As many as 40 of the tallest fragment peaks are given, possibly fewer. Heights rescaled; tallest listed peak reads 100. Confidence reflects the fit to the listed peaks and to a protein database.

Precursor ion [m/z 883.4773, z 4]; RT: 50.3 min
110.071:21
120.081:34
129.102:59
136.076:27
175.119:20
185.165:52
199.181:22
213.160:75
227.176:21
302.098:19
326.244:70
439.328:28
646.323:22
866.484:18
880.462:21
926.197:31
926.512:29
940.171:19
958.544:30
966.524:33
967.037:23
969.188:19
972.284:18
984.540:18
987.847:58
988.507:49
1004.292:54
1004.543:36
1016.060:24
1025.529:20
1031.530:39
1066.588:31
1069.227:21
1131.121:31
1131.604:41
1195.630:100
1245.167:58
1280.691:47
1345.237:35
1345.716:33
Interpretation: VIILMGSGAEAVEETVEAMMTRENAKVGVLKVR (90%)
PTMs: none
Molecular formula: C151H264N42O48S3
Calculated monoisotopic mass: 3529.8670 Da
Error: +3.7 ppm
Matched intensity: 53%
Organism: Akkermansia muciniphila
Order taken from the database: V1-I2, G6-E10, E17-A18, M19-V32
Fragment annotation:
175.119 → y1
866.484 → y15^2
966.524 → y17^2
1016.060 → y18^2
1066.588 → y19^2
1131.121 → y20^2
1195.630 → y21^2
1245.167 → y22^2
1280.691 → y23^2
987.847 → y28^3
1031.530 → y29^3
1069.227 → y30^3
213.160 → b2
326.244 → b3
439.328 → b4
185.165 → a2
199.181 → II-28 internal
227.176 → II internal

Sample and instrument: Taxon: Akkermansia muciniphila ATCC BAA-835. Sample conditions: strain: MucT (ATCC BAA-835); material: cells; medium: basal medium; treatment: vehicle control; time: 12 h. Digestion: trypsin. Instrument and fragmentation method: Orbitrap Exploris 480, HCD.